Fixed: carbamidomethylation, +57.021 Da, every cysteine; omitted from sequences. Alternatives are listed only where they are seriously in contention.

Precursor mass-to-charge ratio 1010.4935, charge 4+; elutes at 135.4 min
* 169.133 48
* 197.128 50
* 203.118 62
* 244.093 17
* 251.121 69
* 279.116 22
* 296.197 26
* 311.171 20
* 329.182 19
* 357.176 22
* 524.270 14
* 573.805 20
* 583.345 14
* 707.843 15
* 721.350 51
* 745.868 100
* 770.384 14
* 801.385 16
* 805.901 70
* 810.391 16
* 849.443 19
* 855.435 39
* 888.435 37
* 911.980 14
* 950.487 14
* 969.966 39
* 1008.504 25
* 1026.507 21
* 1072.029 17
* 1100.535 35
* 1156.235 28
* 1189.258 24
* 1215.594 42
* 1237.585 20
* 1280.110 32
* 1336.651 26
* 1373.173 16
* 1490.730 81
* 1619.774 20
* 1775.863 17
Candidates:
* FMPVVGPFGAGHQVVSYDVLYGVEPGVCEVKPGQEYK - high
Mods: only the fixed ones | Chemical formula: C186H276N44O53S2 | Theoretical neutral mass: 4037.9696 Da | Mass error: -6.1 ppm | Cleavages seen: 10 of 36 | From protein: Bacteriocin (aq_1760, O67639) | Residues: 36-72 | Neutral mass: 4037.945 Da
Matched peaks:
ion	m/z
y6	721.35
y7	849.44
y10	1237.59
y11	1336.65
y13	1490.73
y13++	745.87
y14	1619.77
y14++	810.39
y16	1775.86
y16++	888.44
y17++	969.97
y18++	1026.51
b2	279.12
y14-H2O++	801.39
a2	251.12
internal-PV-CO	169.13
internal-PV	197.13
internal-PVV	296.20

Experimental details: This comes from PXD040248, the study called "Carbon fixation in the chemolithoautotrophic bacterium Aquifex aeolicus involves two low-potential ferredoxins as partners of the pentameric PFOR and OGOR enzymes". The analysed material came from Aquifex aeolicus. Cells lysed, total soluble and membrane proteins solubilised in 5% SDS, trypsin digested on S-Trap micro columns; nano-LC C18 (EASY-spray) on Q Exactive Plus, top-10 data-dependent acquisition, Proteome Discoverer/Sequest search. Conditions of this sample: strain: VF5; material: cells; medium: SME mineral medium with thiosulfate under H2/CO2; time: late exponential phase; extract: total protein extract (5% SDS), S-Trap digestion. Protease for the digest: trypsin. Fragmentation type: HCD.